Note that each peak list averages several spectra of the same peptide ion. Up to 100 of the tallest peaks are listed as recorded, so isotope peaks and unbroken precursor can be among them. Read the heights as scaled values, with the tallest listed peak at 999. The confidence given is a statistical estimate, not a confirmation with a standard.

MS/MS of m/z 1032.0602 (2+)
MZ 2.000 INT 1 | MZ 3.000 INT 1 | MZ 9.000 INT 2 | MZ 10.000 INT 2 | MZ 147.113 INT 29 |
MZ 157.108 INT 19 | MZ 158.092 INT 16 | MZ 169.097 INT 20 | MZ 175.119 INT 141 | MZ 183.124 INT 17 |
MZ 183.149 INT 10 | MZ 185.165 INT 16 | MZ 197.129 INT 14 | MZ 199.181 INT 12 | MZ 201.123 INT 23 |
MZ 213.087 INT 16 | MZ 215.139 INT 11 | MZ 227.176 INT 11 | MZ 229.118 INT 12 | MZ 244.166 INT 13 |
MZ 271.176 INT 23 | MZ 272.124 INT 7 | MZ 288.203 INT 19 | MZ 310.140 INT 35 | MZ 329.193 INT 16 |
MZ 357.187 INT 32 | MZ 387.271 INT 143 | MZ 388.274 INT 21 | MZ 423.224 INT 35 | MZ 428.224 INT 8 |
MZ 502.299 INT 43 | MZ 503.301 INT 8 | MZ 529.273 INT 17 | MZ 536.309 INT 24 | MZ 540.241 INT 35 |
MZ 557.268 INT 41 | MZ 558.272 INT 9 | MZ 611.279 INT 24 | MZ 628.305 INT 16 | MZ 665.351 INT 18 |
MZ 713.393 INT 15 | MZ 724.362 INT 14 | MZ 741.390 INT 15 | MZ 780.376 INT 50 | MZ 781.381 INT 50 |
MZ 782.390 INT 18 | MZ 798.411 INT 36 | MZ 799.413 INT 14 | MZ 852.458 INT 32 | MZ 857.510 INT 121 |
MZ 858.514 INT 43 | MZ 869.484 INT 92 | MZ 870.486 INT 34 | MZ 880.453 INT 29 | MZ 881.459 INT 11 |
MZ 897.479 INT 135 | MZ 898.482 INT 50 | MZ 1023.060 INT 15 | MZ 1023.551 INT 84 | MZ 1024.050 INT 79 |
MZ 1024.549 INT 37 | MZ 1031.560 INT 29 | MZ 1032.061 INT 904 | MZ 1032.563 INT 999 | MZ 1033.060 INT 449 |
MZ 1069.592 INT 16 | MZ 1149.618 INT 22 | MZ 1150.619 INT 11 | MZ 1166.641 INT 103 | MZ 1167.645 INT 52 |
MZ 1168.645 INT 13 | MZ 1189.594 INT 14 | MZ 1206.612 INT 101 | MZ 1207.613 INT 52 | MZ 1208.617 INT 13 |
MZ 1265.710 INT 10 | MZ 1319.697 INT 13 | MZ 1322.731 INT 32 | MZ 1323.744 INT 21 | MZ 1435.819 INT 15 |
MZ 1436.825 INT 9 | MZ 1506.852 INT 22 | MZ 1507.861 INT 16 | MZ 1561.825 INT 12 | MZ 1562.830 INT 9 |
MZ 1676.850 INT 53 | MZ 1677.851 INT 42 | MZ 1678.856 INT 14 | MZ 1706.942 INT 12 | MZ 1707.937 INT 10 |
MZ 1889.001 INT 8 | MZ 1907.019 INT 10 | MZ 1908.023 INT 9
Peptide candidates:
  RAEAEALGVPPDLIEDVLR (confidence 0.99)
Mods: none; Calculated monoisotopic mass: 2062.1059 Da; Matched intensity: 95%; Backbone bonds with an ion: 15 of 18; Organism: Escherichia coli; Stretches of unproven order: A2-E3, P11-D12, I14-E15
What each peak is: y1-H2O 157.108, y1-NH3 158.092, y1 175.119, int. VP 197.129, int. LI-CO 199.181, int. DL-CO 201.123, int. PD 213.087, int. LI 227.176, int. DL 229.118, y2-NH3 271.176, int. AEA 272.124, y2 288.203, int. PPD 310.140, a3 329.193, b3 357.187, y3 387.271, y3 isotope 388.274, int. PPDL 423.224, b4 428.224, y4 502.299, y4 isotope 503.301, a5 529.273, int. PPDLI 536.309, b5-NH3 540.241, b5 557.268, b5 isotope 558.272, b6-NH3 611.279, b6 628.305, int. PPDLIE 665.351, a7 713.393, b7-NH3 724.362, b7 741.390, b8-NH3 781.381, b8-NH3 isotope 782.390, b8 798.411, b8 isotope 799.413, y7 857.510, y7 isotope 858.514, a9 869.484, a9 isotope 870.486, b9-NH3 880.453, b9-NH3 isotope 881.459, b9 897.479, b9 isotope 898.482, parent-H2O++ 1023.060, parent-NH3++ 1023.551, parent-NH3++ isotope 1024.050, parent-NH3++ 2nd isotope 1024.549, parent++ 1032.061, parent++ isotope 1032.563, parent++ 2nd isotope 1033.060, y9 1069.592, y10-NH3 1149.618, y10-NH3 isotope 1150.619, y10 1166.641, y10 isotope 1167.645, y10 2nd isotope 1168.645, b12-NH3 1189.594, b12 1206.612, b12 isotope 1207.613, b12 2nd isotope 1208.617, y11 1265.710, b13 1319.697, y12 1322.731, y12 isotope 1323.744, y13 1435.819, y13 isotope 1436.825, y14 1506.852, y14 isotope 1507.861, b15 1561.825, b15 isotope 1562.830, b16 1676.850, b16 isotope 1677.851, b16 2nd isotope 1678.856, y16 1706.942, y16 isotope 1707.937, b18 1889.001, y18 1907.019, y18 isotope 1908.023

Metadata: Species of origin: Escherichia coli. The fragmentation method was HCD.